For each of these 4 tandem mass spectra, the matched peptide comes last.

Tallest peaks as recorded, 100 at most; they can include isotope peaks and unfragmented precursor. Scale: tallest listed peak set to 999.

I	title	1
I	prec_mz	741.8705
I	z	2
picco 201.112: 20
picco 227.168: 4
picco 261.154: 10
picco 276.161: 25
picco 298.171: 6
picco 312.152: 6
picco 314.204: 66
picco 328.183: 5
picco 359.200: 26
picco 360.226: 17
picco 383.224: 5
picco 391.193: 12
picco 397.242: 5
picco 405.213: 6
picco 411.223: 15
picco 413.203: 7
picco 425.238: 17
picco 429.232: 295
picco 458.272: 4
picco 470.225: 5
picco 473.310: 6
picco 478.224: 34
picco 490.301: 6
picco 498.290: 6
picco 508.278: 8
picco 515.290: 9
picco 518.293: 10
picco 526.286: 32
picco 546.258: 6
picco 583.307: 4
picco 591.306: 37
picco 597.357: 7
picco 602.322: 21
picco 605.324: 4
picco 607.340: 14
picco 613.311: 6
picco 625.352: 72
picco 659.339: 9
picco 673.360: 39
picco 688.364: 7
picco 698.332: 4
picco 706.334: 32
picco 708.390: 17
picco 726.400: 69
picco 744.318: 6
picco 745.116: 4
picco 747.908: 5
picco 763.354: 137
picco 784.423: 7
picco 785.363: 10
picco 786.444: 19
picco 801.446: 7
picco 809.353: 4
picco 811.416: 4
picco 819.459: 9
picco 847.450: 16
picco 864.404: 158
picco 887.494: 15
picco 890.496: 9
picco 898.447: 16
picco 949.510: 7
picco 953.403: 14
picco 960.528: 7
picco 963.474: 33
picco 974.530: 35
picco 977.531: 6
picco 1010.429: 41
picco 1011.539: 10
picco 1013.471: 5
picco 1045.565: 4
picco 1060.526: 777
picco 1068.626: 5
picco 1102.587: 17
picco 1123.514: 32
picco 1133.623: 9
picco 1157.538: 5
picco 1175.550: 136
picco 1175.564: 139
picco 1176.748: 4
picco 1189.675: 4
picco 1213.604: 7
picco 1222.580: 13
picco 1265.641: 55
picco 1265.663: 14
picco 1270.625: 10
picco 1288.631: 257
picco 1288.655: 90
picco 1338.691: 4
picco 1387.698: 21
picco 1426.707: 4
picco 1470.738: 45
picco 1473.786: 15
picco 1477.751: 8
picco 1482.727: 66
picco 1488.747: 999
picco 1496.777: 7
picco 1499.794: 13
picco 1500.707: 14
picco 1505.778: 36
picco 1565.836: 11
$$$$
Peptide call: LFVIGGSNNDAGYR - 90%
Error: +0.1 ppm | Cleavages seen: 5 of 13 | Observed mass: 1481.726 Da | Order not fixed by the main ion series: L1-F2, G6-S7, N8-R14
Assignments:
b_3	360.226
b_4	473.310
y_7	809.353
y_9	953.403
y_10	1010.429
y_11	1123.514
y_12	1222.580
prec	1482.727

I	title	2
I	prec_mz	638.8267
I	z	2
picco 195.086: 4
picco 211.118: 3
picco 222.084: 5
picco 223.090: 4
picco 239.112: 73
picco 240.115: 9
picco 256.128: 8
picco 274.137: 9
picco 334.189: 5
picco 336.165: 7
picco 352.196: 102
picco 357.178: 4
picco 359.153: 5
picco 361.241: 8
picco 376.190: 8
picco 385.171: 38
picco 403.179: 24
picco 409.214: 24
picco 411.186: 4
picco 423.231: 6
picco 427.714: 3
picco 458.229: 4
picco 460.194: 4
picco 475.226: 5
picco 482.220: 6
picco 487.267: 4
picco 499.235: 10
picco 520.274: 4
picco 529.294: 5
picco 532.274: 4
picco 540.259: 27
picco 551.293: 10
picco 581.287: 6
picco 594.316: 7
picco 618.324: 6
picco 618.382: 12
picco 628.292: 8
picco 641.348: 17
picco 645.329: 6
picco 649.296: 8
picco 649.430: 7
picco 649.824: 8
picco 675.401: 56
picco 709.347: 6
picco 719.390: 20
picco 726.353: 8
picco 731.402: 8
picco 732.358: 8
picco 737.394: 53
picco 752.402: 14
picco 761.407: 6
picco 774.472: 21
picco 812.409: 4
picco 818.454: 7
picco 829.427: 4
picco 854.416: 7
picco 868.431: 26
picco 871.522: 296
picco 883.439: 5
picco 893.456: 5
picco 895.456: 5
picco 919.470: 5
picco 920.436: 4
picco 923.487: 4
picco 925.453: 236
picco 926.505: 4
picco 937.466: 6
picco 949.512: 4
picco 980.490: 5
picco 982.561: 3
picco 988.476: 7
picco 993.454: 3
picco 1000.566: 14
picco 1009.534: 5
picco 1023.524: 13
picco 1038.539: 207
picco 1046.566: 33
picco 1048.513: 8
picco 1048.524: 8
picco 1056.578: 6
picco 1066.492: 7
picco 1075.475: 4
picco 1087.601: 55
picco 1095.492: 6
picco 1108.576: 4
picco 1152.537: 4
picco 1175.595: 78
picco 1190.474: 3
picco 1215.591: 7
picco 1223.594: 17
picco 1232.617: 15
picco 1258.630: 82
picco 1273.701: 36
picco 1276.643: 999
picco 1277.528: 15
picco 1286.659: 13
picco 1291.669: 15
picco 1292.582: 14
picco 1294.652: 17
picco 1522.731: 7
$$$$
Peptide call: THIGMSVQTFR - 99%
Error: -0.4 ppm | Cleavages seen: 7 of 10 | Observed mass: 1275.639 Da | Order not fixed by the main ion series: S6-V7, T9-R11
Assignments:
a_2	211.118
b_2	239.112
b_2 M+1	240.115
b_3-H2O	334.189
b_3	352.196
b_4	409.214
y_3	423.231
b_8++	427.714
b_5	540.259
y_4	551.293
y_6-H2O	719.390
b_7	726.353
y_6	737.394
b_8	854.416
y_7	868.431
y_8	925.453
b_9-H2O	937.466
y_9	1038.539
y_10	1175.595
prec	1276.643

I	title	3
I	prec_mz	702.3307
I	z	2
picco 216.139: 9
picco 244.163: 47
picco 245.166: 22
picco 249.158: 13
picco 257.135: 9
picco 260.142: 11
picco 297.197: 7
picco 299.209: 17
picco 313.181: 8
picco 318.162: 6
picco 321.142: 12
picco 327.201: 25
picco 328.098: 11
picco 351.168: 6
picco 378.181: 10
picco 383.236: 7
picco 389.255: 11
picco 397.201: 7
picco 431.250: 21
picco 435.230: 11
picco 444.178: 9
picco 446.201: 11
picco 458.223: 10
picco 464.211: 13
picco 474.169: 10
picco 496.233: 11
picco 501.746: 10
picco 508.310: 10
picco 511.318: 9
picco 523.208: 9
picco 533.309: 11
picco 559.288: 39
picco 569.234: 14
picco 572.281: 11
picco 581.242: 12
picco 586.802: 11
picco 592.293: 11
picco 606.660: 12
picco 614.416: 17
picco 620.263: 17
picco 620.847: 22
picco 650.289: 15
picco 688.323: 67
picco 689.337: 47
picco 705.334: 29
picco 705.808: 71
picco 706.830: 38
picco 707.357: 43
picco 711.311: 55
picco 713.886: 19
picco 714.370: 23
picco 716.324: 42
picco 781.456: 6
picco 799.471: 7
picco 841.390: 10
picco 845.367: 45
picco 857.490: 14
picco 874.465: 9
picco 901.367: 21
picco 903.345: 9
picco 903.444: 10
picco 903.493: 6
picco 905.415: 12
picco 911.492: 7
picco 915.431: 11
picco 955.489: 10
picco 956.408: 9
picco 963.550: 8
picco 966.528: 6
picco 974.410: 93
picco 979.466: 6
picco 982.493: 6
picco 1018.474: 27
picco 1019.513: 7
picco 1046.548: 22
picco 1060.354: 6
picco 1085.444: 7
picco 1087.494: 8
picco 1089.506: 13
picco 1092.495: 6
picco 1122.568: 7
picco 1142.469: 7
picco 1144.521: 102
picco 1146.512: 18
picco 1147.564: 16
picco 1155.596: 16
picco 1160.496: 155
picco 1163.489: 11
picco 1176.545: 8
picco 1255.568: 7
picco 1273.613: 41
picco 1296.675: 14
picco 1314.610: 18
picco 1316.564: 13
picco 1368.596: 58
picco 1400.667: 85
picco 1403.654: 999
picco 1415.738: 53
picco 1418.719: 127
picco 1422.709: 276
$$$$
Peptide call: MKGLEEPEMDPK - 90%
Error: -0.3 ppm | Cleavages seen: 6 of 11 | Observed mass: 1402.647 Da | Order not fixed by the main ion series: M1-K2, P7-D10, P11-K12
Assignments:
y_2	244.163
b_2	260.142
b_5	559.288
b_6	688.323
y_6	716.324
y_7	845.367
y_8-H2O	956.408
y_8	974.410
y_9	1087.494
y_10	1144.521
b_10	1160.496
prec	1403.654

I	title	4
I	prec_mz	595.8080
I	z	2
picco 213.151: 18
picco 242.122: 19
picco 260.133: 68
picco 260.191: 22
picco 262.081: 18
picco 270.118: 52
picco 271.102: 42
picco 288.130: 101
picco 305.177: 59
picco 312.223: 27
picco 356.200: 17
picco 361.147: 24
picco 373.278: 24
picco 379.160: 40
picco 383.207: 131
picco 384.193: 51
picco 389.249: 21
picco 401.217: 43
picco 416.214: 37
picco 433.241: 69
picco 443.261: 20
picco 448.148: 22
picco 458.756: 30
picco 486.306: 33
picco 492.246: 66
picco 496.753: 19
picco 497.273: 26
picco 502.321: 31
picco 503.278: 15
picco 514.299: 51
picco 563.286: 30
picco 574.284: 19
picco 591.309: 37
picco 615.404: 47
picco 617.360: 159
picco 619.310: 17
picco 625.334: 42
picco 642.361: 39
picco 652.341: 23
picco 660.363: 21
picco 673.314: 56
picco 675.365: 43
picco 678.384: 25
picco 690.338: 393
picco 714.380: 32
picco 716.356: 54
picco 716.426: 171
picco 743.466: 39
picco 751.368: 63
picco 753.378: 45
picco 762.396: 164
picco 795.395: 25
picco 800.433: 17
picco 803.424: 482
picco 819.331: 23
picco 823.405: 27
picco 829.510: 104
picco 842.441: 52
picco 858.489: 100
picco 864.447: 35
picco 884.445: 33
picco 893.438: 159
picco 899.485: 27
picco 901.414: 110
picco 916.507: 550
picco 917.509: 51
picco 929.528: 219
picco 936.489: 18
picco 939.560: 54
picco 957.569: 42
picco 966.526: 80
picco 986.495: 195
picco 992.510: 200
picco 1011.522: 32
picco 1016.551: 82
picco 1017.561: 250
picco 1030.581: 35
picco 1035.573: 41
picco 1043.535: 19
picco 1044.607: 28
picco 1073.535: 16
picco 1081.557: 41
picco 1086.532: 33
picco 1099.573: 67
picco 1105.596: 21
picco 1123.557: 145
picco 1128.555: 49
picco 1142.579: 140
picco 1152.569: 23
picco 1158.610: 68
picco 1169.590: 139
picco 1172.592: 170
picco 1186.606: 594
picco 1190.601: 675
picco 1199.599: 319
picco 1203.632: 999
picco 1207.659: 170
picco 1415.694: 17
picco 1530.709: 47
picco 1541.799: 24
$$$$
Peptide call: C(cam)TADQLEILK - 90%
Error: +0.1 ppm | Cleavages seen: 8 of 9 | Observed mass: 1189.601 Da | Order not fixed by the main ion series: L9-K10
Assignments:
y_2	260.191
b_2	262.081
y_3	373.278
b_4	448.148
y_4	502.321
y_5	615.404
y_6	743.466
y_7	858.489
y_8	929.528
y_9	1030.581
prec	1190.601

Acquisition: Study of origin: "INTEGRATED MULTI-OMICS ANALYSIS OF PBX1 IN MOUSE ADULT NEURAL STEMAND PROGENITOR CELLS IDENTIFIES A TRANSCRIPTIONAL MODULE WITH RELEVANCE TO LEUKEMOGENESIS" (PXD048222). The specimen is from Mus musculus. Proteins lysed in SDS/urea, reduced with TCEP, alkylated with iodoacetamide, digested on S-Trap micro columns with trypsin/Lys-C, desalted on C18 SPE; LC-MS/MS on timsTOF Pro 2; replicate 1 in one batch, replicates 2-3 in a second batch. The digesting enzyme was trypsin. For these measurements the instrument was timsTOF Pro 2. Fragment peaks have been charge-reduced to 1+ wherever their charge could be determined.